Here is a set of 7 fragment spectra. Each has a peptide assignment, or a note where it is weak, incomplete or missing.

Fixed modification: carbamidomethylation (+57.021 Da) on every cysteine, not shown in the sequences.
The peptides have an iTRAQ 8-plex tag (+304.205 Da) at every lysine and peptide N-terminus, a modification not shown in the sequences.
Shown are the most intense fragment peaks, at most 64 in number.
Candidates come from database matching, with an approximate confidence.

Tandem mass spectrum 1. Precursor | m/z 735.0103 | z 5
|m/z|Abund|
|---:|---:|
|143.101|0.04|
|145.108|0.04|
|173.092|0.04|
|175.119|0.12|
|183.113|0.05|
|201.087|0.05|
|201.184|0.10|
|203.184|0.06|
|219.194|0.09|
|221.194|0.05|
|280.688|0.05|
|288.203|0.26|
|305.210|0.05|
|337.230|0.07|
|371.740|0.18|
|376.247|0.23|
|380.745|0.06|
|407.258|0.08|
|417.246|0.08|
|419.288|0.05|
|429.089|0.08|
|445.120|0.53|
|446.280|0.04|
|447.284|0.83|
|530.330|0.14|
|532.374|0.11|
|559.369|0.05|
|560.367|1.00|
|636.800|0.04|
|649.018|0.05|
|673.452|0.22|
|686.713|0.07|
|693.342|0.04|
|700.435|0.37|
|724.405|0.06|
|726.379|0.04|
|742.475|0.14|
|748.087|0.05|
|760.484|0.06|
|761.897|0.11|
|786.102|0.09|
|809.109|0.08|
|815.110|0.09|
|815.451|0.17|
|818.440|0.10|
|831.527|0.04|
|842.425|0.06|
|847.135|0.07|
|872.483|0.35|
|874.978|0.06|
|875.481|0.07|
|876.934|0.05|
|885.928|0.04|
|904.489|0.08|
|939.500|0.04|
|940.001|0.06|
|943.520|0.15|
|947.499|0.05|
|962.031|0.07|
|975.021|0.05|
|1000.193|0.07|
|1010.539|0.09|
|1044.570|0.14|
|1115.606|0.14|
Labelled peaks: no ion series assigned
Sequence: no reliable match

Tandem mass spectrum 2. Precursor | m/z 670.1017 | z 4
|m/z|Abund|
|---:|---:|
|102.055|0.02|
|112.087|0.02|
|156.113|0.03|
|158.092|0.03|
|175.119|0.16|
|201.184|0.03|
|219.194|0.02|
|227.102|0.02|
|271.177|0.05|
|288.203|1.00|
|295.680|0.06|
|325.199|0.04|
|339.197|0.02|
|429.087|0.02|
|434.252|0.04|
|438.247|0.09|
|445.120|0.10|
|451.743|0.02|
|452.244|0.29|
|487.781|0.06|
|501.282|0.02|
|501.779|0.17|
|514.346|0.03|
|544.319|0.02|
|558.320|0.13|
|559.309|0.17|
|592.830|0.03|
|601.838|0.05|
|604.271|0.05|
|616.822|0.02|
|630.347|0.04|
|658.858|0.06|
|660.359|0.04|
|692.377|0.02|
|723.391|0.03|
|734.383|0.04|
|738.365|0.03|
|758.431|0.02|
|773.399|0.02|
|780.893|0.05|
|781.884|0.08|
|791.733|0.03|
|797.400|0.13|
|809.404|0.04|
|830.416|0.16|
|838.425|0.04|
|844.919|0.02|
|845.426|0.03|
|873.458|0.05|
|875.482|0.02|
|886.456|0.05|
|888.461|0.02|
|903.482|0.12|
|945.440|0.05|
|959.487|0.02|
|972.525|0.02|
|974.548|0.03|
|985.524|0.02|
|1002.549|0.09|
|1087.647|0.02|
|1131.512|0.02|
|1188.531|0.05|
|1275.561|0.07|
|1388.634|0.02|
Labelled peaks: y1+ (175.119); y2+ (288.203); y5+ (734.383); y9++ (559.309); y10++ (616.822); y13++ (738.365); y14++ (781.884); y15++ (838.425); b1+ (434.252); b2++ (295.680); b3++ (339.197); b5+ (903.482); b5++ (452.244); b6+ (1002.549); b6++ (501.779); b7++ (558.320); b8++ (601.838); b9++ (630.347); b10++ (658.858); b12++ (780.893); b13++ (809.404); b14++ (844.919); b19+++ (797.400); y1-NH3+ (158.092); y2-NH3+ (271.177); y4-NH3+ (604.271); y6-NH3+ (873.458); b3-NH3+ (660.359); b5-NH3+ (886.456); b6-NH3+ (985.524); b8-H2O++ (592.830); a5+ (875.482); a6+ (974.548); PE internal (227.102); E immonium (102.055); R-NH3 immonium (112.087); b14++ iso1 (845.426)
Sequence: ERSPEVLSGGEDGAVRLW(+31.99)DLR
Est. probability: 85%
Other candidates: none of these (15%)

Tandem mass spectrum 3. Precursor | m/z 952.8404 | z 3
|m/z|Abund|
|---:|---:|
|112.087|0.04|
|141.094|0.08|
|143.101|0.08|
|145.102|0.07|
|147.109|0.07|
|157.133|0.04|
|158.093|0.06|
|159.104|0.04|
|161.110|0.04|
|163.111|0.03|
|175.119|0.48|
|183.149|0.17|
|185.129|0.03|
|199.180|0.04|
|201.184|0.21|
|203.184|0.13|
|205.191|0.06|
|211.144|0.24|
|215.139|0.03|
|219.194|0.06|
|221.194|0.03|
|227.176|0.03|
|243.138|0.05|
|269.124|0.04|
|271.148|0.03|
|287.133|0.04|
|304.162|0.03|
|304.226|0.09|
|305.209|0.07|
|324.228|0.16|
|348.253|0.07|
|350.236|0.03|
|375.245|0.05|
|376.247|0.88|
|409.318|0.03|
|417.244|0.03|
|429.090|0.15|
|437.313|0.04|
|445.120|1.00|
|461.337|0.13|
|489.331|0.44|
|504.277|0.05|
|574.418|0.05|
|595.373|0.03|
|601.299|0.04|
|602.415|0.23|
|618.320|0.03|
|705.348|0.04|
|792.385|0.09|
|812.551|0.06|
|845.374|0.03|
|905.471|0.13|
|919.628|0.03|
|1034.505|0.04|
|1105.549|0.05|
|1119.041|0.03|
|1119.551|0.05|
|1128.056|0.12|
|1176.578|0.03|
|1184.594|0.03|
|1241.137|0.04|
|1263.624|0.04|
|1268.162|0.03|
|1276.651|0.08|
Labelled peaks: y1+ (175.119); y2+ (304.162); y3+ (417.244); y4+ (504.277); y5+ (618.320); y6+ (705.348); y7+ (792.385); y8+ (905.471); y9+ (1034.505); y10+ (1105.549); y11+ (1176.578); y12+ (1263.624); y21++ (1128.056); y22++ (1184.594); y23++ (1241.137); b1+ (376.247); b2+ (489.331); b3+ (602.415); b5+ (812.551); y1-NH3+ (158.093); y2-NH3+ (287.133); y5-NH3+ (601.299); y21-H2O++ (1119.041); y21-NH3++ (1119.551); a1+ (348.253); a2+ (461.337); a3+ (574.418); LP-CO internal (183.149); LL-CO internal (199.180); LP internal (211.144); EI-CO internal (215.139); LL internal (227.176); EI internal (243.138); LLP internal (324.228); LLPL internal (437.313); R-NH3 immonium (112.087); tag ion (305.209)
Sequence: ALLPLLLESSTESAAEISSNSLER + a sodium ion in place of a proton (+21.982 Da) (site open)
Est. probability: 90%

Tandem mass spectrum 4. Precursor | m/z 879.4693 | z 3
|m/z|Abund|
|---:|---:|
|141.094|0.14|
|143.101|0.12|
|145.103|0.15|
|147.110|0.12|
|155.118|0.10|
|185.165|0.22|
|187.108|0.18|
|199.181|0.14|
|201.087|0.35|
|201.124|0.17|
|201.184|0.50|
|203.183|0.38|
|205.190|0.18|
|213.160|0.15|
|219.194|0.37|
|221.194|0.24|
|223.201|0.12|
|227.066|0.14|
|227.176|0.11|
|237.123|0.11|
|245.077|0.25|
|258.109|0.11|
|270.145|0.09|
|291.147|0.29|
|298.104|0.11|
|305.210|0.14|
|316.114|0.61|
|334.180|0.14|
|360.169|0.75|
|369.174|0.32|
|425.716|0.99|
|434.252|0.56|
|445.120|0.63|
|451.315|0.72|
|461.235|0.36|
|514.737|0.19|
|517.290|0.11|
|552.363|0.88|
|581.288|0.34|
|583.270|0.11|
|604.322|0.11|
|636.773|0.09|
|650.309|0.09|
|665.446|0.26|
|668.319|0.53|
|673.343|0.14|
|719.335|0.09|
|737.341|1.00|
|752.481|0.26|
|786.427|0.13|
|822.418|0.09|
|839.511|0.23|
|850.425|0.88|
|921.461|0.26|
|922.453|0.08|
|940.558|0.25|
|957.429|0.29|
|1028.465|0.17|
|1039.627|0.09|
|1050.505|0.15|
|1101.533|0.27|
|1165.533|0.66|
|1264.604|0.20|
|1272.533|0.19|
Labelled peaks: y1+ (451.315); y2+ (552.363); y3+ (665.446); y4+ (752.481); y5+ (839.511); y6+ (940.558); y7+ (1039.627); b1+ (434.252); b5+ (957.429); b6+ (1028.465); b8+ (1272.533); AED-H2O internal (298.104); AED internal (316.114); tag ion (305.210)
Sequence: EM(+31.99)SCIAEDVIIVTSSLTK
Est. probability: 90%

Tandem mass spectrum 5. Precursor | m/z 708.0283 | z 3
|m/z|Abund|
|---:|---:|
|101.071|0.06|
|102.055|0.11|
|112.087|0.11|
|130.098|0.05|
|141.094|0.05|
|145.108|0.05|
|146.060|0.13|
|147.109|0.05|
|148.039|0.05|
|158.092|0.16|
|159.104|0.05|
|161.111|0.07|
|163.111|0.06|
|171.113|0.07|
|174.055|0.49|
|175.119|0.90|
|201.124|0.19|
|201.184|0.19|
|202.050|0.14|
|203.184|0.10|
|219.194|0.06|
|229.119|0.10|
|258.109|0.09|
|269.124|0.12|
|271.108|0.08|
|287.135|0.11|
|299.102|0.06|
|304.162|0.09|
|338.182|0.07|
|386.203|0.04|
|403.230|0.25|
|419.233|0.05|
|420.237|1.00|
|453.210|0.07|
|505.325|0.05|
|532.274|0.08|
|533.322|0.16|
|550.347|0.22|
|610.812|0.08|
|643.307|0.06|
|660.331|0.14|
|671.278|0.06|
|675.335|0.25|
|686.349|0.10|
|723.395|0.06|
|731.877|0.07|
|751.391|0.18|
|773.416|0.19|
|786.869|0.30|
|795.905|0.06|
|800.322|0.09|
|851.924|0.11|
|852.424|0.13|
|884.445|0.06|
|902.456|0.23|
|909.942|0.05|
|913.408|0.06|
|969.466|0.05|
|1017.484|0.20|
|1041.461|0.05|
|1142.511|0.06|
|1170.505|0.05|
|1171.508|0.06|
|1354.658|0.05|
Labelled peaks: y1+ (175.119); y2+ (304.162); y3+ (403.230); y4+ (532.274); y5+ (660.331); y6+ (773.416); y7+ (902.456); y8+ (1017.484); y11++ (686.349); y13++ (851.924); b1+ (420.237); b2+ (533.322); b3+ (751.391); b7++ (610.812); b8++ (675.335); b9++ (731.877); b10++ (795.905); y1-NH3+ (158.092); y2-NH3+ (287.135); y3-NH3+ (386.203); y5-NH3+ (643.307); y7-H2O+ (884.445); y11-NH3+ (1354.658); y12-NH3++ (786.869); a2+ (505.325); a3+ (723.395); EV-CO internal (201.124); EV internal (229.119); QE internal (258.109); Q immonium (101.071); E immonium (102.055); R-NH3 immonium (112.087); y13++ iso1 (852.424)
Sequence: DIW(+31.99)PTRDEIQEVER
Est. probability: 90%

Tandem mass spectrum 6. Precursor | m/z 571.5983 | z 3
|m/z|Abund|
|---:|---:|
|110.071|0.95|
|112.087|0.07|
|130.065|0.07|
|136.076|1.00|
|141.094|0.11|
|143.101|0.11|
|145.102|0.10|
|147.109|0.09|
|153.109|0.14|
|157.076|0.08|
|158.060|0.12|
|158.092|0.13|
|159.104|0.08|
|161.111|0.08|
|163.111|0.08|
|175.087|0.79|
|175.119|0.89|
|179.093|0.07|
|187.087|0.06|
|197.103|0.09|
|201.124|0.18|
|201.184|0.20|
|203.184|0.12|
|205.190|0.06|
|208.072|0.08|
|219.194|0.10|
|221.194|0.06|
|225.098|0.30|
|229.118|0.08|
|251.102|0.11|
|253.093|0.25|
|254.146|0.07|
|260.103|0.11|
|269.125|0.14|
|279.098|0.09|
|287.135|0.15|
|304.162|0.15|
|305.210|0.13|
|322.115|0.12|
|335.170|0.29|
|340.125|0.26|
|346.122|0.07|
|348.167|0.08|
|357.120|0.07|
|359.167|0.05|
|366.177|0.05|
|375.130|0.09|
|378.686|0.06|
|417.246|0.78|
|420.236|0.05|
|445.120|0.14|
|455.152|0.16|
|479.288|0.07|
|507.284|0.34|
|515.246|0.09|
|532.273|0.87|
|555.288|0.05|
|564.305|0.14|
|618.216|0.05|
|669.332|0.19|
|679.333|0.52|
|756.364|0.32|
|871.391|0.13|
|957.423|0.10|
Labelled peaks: y1+ (175.119); y2+ (304.162); y3+ (417.246); y4+ (532.273); y5+ (669.332); y5++ (335.170); y6+ (756.364); y6++ (378.686); y7+ (871.391); b1+ (507.284); b2+ (564.305); b3+ (679.333); b5+ (957.423); y1-NH3+ (158.092); y2-NH3+ (287.135); y4-NH3+ (515.246); a1+ (479.288); SH-CO internal (197.103); DI-CO internal (201.124); SH internal (225.098); DI internal (229.118); DY-CO internal (251.102); HD internal (253.093); DY internal (279.098); DSH-H2O internal (322.115); DSH internal (340.125); HDI internal (366.177); DSHD internal (455.152); H immonium (110.071); R-NH3 immonium (112.087); Y immonium (136.076); tag ion (305.210)
Sequence: W(+15.99)GDYDSHDIER
Est. probability: 90%

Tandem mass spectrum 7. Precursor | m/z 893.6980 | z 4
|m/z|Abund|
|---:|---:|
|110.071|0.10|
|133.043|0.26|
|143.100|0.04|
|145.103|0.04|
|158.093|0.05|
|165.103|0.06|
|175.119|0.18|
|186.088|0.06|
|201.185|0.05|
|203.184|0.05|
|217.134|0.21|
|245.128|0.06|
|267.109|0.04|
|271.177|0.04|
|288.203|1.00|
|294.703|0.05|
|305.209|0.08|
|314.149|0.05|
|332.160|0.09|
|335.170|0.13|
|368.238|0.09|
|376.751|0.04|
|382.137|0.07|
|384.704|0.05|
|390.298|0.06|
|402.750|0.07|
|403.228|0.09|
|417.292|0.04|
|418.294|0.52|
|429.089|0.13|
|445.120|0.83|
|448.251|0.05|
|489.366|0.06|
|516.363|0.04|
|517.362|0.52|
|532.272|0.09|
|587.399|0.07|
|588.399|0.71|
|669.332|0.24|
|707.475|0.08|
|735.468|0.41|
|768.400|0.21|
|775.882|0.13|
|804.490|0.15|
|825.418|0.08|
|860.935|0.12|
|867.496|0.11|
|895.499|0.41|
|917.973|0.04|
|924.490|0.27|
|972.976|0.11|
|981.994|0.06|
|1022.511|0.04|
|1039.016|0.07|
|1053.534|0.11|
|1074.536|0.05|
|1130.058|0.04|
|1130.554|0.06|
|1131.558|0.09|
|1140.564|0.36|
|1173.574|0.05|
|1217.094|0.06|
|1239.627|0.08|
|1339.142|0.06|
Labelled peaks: y1+ (175.119); y2+ (288.203); y3+ (403.228); y4+ (532.272); y5+ (669.332); y5++ (335.170); y6+ (768.400); y6++ (384.704); y8+ (924.490); y9+ (1053.534); y10+ (1140.564); y11+ (1239.627); y18++ (972.976); y19++ (1022.511); y21++ (1130.058); y22++ (1173.574); y23++ (1217.094); y25++ (1339.142); b1+ (418.294); b2+ (517.362); b3+ (588.399); b4+ (735.468); b5+ (895.499); y1-NH3+ (158.093); y2-NH3+ (271.177); a1+ (390.298); a2+ (489.366); a4+ (707.475); a5+ (867.496); NA internal (186.088); PF-CO internal (217.134); PF internal (245.128); HE internal (267.109); PFS-H2O internal (314.149); PFS internal (332.160); HED internal (382.137); H immonium (110.071); C(cam) immonium (133.043); tag ion (305.209); y21++ iso1 (1130.554)
Sequence: LVAFCPFSSSQVALENANAVSEGVVHEDLR and a sodium ion in place of a proton (+21.982 Da), position not fixed by the fragments
Est. probability: 90%

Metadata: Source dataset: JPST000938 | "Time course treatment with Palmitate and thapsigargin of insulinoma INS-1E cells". This sample is of Rattus rattus origin. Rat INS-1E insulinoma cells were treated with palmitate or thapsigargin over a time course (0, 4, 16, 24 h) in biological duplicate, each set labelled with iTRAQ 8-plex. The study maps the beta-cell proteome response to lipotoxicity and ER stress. Digested with trypsin. Tandem mass spectra were obtained on LTQ Orbitrap Velos by means of HCD fragmentation.